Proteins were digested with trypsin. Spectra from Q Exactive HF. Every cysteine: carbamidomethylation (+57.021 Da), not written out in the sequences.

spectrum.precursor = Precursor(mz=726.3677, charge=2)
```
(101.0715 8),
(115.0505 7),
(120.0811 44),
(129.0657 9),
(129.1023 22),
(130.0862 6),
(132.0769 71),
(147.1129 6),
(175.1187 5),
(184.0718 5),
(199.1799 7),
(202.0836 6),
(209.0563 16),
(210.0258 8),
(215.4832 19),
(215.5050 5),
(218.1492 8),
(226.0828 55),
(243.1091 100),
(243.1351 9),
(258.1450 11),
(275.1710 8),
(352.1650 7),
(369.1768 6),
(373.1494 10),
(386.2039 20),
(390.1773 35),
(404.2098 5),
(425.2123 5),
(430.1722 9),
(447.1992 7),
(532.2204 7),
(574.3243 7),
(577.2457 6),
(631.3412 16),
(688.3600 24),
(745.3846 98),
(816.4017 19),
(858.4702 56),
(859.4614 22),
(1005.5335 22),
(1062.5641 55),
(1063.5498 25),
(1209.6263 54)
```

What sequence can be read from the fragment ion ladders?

Precursor record: m/z 726.3677 | charge 2+ | neutral mass 1450.721 Da.

Reading from the C-terminal end, the y series starts at water plus a proton (19.018):
y1 147.1129: +128.0951 = K
y2 275.1710: +128.0581 = Q
y3 404.2098: +129.0388 = E
y5 574.3243: +170.1145 = perhaps A + V, or G + L/I (order unknown)
y6 631.3412: +57.0169 = G
y7 688.3600: +57.0188 = G
y8 745.3846: +57.0246 = G
y9 858.4702: +113.0856 = L/I
y10 1005.5335: +147.0633 = F
y11 1062.5641: +57.0306 = G
y12 1209.6263: +147.0622 = F
The gap from the last y ion to the whole peptide (MH+) is 242.10, which corresponds to perhaps N + Q (order unknown)

Series: b; read from: N-terminus; start: a proton (1.007):
b2 243.1091: +242.1018 = perhaps N + Q (order unknown)
b3 390.1773: +147.0682 = F
b4 447.1992: +57.0219 = G

The steps fix [gap 242.1018]FGFLGGG[gap 170.1145]EQK, where a mass stands for residues that they leave open. I and L are not distinguished.

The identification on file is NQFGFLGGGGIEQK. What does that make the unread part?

242.1018 Da is NQ, whose residues add up to 242.102.
170.1145 Da is GI, whose residues add up to 170.106.
Total: 1450.720 Da calculated, 1450.721 Da from the precursor.

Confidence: high
Fragment ions: 243.1091 b2+, 745.3846 y8+, 858.4702 y9+, 226.0828 b2-NH3+, 1062.5641 y11+, 1209.6263 y12+, 120.0811 Imm-F, 390.1773 b3+, 688.3600 y7+, 129.1023 y1-H2O+, 1005.5335 y10+, 386.2039 y3-H2O+, 631.3412 y6+, 258.1450 y2-NH3+, 373.1494 b3-NH3+, 243.1351 internal-IE, 430.1722 b4-NH3+, 275.1710 y2+, 101.0715 Imm-Q, 115.0505 internal-GG, 574.3243 y5+, 352.1650 internal-FGF, 447.1992 b4+, 130.0862 y1-NH3+, 147.1129 y1+, 577.2457 b5-NH3+, 404.2098 y3+